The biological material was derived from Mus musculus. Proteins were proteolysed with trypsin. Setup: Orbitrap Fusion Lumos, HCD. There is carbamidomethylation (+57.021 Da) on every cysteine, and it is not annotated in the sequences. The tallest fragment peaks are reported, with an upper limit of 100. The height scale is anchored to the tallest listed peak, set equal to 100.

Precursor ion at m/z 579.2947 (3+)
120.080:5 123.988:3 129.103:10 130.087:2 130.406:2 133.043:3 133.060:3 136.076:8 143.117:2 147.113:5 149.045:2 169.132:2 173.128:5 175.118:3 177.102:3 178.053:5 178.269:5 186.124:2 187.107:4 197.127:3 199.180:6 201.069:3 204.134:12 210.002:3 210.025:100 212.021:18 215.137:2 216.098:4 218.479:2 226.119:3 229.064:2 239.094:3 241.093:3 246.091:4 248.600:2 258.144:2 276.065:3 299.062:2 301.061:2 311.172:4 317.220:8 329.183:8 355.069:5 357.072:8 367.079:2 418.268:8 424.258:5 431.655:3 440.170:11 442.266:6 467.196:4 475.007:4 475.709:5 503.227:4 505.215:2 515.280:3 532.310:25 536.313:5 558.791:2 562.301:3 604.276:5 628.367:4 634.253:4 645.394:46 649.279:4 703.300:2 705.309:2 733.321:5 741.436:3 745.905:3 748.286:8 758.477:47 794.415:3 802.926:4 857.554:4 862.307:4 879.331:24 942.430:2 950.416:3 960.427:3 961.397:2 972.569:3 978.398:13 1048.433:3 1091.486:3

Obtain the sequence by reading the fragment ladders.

Neutral precursor mass: 1734.862 Da, from m/z 579.2947 at charge 3+.

The y-ion series, read from the C-terminus, with a start of 19.018 (water plus a proton):
y1 147.113: +128.095 = K
y2 204.134: +57.021 = G
y3 317.220: +113.086 = L/I
y4 418.268: +101.048 = T
y5 532.310: +114.042 = N
y6 645.394: +113.084 = L/I
y7 758.477: +113.083 = L/I
y8 857.554: +99.077 = V
y9 972.569: +115.015 = D
Subtract the last y ion from the whole peptide (MH+): 763.30 = a gap, left open

Series: b; read from: N-terminus; start: a proton (1.007):
b2 246.091: +245.084 = a gap that could be M + N
b4 503.227: +257.136 = a gap that could be A + W, or E + K, or R + T
b5 604.276: +101.049 = T
b7 879.331: +275.055 = a gap that could be C(+57.02) + D
b8 978.398: +99.067 = V
b9 1091.486: +113.088 = L/I

Joining the ladders at b 604.276 and y 972.569: 160.03 = C(+57.02)

Sequence with mass gaps: [245.084][257.136]TCDVLLNTLGK. Leu and Ile weigh the same, so both are written L.

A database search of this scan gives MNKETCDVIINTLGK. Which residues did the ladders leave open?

MN weighs 245.083, for the gap of 245.084.
KE weighs 257.138, for the gap of 257.136.
The peptide's calculated mass is 1734.864 Da.

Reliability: confident, 99%
Explained peaks: 147.113 y1 | 204.134 y2 | 317.220 y3 | 418.268 y4 | 532.310 y5 | 645.394 y6 | 758.477 y7 | 857.554 y8 | 972.569 y9 | 745.905 y13++ | 802.926 y14++ | 246.091 b2 | 503.227 b4 | 604.276 b5 | 879.331 b7 | 440.170 b7++ | 978.398 b8 | 1091.486 b9 | 129.103 y1-H2O | 130.087 y1-NH3 | 186.124 y2-H2O | 187.107 y2-NH3 | 515.280 y5-NH3 | 258.144 y5-NH3++ | 628.367 y6-NH3 | 794.415 y14-NH3++ | 229.064 b2-NH3 | 862.307 b7-NH3 | 431.655 b7-NH3++ | 197.127 int(TL-H2O) | 215.137 int(TL) | 216.098 int(NT) | 276.065 int(CD) | 311.172 int(INT-H2O) | 329.183 int(INT) | 442.266 int(IINT) | 133.043 imm(C(cam))